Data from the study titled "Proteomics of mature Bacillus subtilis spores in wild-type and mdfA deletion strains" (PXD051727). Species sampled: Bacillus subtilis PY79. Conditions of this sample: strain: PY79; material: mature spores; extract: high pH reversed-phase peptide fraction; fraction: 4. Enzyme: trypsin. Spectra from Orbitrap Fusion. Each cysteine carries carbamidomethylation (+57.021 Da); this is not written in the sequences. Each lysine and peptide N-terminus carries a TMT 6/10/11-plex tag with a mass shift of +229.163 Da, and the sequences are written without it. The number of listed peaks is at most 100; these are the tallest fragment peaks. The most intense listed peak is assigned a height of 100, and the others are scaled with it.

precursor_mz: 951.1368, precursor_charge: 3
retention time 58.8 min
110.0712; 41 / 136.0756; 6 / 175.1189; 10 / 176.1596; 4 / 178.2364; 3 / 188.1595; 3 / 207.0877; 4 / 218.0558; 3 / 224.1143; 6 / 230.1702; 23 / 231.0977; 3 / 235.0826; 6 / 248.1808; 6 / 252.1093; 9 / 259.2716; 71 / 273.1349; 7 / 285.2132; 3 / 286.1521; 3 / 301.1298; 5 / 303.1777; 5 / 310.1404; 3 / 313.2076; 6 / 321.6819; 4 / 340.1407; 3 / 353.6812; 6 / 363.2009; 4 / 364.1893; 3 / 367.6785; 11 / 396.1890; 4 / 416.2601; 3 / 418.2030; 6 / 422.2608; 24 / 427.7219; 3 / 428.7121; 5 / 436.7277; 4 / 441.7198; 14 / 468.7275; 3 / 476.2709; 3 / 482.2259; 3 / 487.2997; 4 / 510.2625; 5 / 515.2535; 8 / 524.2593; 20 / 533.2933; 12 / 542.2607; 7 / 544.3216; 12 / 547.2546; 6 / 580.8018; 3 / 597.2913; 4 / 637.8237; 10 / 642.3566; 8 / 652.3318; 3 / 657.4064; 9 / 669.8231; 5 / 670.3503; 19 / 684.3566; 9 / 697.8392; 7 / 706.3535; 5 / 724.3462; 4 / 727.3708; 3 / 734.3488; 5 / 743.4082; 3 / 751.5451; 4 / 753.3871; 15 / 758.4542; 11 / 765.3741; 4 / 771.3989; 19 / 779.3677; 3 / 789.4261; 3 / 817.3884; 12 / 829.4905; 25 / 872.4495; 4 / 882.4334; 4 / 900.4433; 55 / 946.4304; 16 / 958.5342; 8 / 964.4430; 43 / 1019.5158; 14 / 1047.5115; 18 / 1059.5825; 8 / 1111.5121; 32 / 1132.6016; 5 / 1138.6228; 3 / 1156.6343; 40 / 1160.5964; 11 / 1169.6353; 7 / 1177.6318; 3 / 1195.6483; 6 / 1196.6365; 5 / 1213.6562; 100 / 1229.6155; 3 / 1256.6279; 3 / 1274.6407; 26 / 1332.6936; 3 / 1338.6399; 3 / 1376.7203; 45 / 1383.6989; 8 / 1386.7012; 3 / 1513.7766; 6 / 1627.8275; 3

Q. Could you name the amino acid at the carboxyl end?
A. Arginine, written R.

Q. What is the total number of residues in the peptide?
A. Peptide length = 24 residues.

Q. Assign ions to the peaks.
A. {"y1 +R": 175.1189, "y3 +AG": 303.1777, "y4 +I": 416.2601, "y5 +A": 487.2997, "y6 +G": 544.3216, "y7 +I": 657.4064, "y8 +T": 758.4542, "y9 +A": 829.4905, "y10 +E": 958.5342, "y11 +T": 1059.5825, "y12 +P": 1156.6343, "y13 +G": 1213.6562, "y14 +Y": 1376.7203, "y15 +H": 1513.7766, "y16 +N": 1627.8275, "b3 +M(+15.99)YG": 597.2913, "b4 +H": 734.3488, "b4²⁺": 367.6785, "b5²⁺ +T": 418.2030, "b6 +E": 964.4430, "b7 +F": 1111.5121, "b9 +IN": 1338.6399, "b9²⁺": 669.8231, "y3-NH3": 286.1521, "y12-H2O": 1138.6228, "y13-H2O": 1195.6483, "y13-NH3": 1196.6365, "b2-CH4SO": 476.2709, "b3-CH4SO": 533.2933, "b4-CH4SO": 670.3503, "b5-CH4SO": 771.3989, "b5-H2O": 817.3884, "b6-CH4SO": 900.4433, "b6-H2O": 946.4304, "b7-CH4SO": 1047.5115, "b7-H2O²⁺": 547.2546, "b8-CH4SO": 1160.5964, "b9-CH4SO": 1274.6407, "a4": 706.3535, "int NH-CO": 224.1143, "int TE": 231.0977, "int NH": 252.1093, "int HY-CO": 273.1349, "int HY": 301.1298, "immonium H": 110.0712, "immonium Y": 136.0756, "tag ion": 230.1702}

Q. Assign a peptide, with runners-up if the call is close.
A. M(+15.99)YGHTEFINHYGPTEATIGAIAGR
Est. probability: 0.99
Alternatives: none close

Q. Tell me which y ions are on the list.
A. y1, y3, y4, y5, y6, y7, y8, y9, y10, y11, y12, y13, y14, y15 and y16.

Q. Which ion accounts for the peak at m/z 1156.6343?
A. The annotation at m/z 1156.6343 is y12, which stands for the last 12 residues (PTEATIGAIAGR), charge 1+.

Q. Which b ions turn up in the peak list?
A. b3, b4, b5, b6, b7 and b9.